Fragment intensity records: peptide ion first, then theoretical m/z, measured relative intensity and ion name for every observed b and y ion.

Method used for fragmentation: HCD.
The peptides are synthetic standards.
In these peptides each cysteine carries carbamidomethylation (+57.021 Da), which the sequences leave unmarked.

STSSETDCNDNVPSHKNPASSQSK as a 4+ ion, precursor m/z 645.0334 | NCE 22
189.087 29 b2
352.682 2 y7^2
423.218 11 y12^3
492.194 6 b5
536.267 4 y5
593.241 4 b6
623.955 4 y17^3
625.259 24 b17^3
634.323 46 y12^2
662.297 14 y18^3
683.857 4 y13^2
695.980 33 y19^3
704.357 3 y7
738.994 15 y20^3
740.879 8 y14^2
768.005 25 y21^3
797.016 100 y22^3
798.392 4 y15^2
855.414 3 y16^2

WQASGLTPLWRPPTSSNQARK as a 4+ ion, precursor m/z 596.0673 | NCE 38
147.113 15 y1
315.145 12 b2
374.251 8 y3
386.182 3 b3
502.310 4 y4
543.289 7 y10^2
546.634 13 y14^3
580.316 3 y15^3
616.353 4 y5
621.339 8 y11^2
697.372 2 b12^2
703.385 4 y6
714.379 33 y12^2
732.394 11 y20^3
770.921 22 y13^2
790.417 4 y7
819.447 100 y14^2
839.939 2 b15^2
869.971 17 y15^2
891.464 2 y8
926.513 2 y16^2
955.024 6 y17^2
998.540 6 y18^2
1085.570 14 y10

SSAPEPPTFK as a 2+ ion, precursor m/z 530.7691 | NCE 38
147.113 4 y1
175.071 6 b2
246.108 1 b3
294.181 4 y2
295.171 5 y5^2
343.161 1 b4
395.229 2 y3
408.219 11 y7^2
443.737 1 y8^2
492.282 12 y4
589.334 100 y5
718.377 4 y6
815.430 10 y7
886.467 2 y8

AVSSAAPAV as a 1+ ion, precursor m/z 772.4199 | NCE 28
118.086 1 y1
171.113 2 b2
189.123 3 y2
258.145 3 b3
286.176 100 y3
345.177 2 b4
357.213 26 y4
416.214 18 b5
428.250 1 y5
487.251 29 b6
515.282 1 y6
584.304 3 b7
602.314 1 y7
655.341 2 b8

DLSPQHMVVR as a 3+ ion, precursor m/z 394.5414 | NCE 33
175.119 51 y1
229.118 31 b2
274.187 19 y2
316.150 2 b3
321.181 36 y5^2
373.256 31 y3
385.211 12 y6^2
433.737 40 y7^2
477.253 30 y8^2
504.296 78 y4
641.355 100 y5
769.414 38 y6
866.466 3 y7

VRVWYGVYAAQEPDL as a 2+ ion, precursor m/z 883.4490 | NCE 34
132.102 9 y1
247.129 24 y2
344.182 100 y3
541.325 9 b4
761.409 10 b6
860.478 42 b7
1023.541 25 b8
1094.578 27 b9
1165.615 23 b10
1293.674 21 b11
1422.716 67 b12

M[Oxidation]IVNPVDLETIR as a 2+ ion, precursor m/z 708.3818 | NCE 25
175.119 4 y1
261.127 51 b2
288.203 1 y2
360.195 59 b3
389.251 5 y3
471.766 11 y8^2
474.238 28 b4
518.293 6 y4
528.788 8 y9^2
578.322 2 y10^2
631.377 9 y5
670.359 2 b6
746.404 13 y6
785.386 2 b7
845.473 4 y7
898.470 4 b8
942.525 100 y8
1056.568 95 y9
1155.637 60 y10
1268.721 3 y11

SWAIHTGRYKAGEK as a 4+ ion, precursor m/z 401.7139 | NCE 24
147.113 29 y1
274.119 22 b2
382.872 38 y10^3
420.567 8 y11^3
444.246 100 y12^3
454.751 8 y8^2
505.275 17 y9^2
506.272 27 y13^3
573.804 44 y10^2
630.346 6 y11^2
665.865 6 y12^2

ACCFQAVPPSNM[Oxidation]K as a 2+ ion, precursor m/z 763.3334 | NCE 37
147.113 3 y1
232.075 17 b2
392.106 15 b3
408.191 3 y3
495.223 2 y4
592.276 15 y5
667.233 3 b5
689.329 100 y6
738.270 3 b6
788.397 4 y7

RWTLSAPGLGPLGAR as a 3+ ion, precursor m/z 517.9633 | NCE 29
175.119 13 y1
246.156 3 y2
257.161 20 y5^2
285.672 10 y6^2
303.178 15 y3
342.214 3 y7^2
416.262 11 y4
419.251 96 y9^2
435.235 8 b8^2
444.235 7 b3
454.769 4 y10^2
513.314 64 y5
520.288 4 b10^2
557.319 8 b4
570.336 100 y6
644.352 23 b5
653.867 18 b13^2
683.420 22 y7
698.391 3 y14^2
715.389 98 b6
740.441 45 y8
837.494 24 y9
869.463 54 b8
982.547 12 b9
1039.568 14 b10

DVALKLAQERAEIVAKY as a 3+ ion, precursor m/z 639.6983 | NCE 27
182.081 17 y1
215.103 6 b2
286.140 11 b3
310.176 8 y2
381.213 3 y3
399.224 5 b4
639.346 100 y11^2
662.865 5 b12^2
695.888 8 y12^2
719.407 9 b13^2
759.936 11 y13^2
768.941 20 b14^2
804.459 27 b15^2
816.478 4 y14^2
851.996 8 y15^2
868.507 5 b16^2

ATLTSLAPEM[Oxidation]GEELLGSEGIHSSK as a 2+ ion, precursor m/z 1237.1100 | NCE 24
321.177 10 y3
387.224 4 b4
458.236 13 y4
474.256 3 b5
587.340 16 b6
628.341 10 y6
658.377 28 b7
757.384 3 y7
844.416 6 y8
884.472 3 b9
901.437 32 y9
908.425 44 y17^2
943.944 37 y18^2
1000.486 10 y19^2
1014.521 12 y10
1031.508 3 b10
1044.002 13 y20^2
1077.025 2 b21^2
1094.526 14 y21^2
1127.605 7 y11
1151.068 11 y22^2
1164.057 3 b23^2
1201.591 3 y23^2
1217.572 4 b12
1256.648 10 y12
1346.614 4 b13
1442.712 10 y14
1459.698 5 b14
1572.783 6 b15
1589.748 5 y15
1718.790 3 y16
1815.843 100 y17
1886.880 23 y18
1999.964 3 y19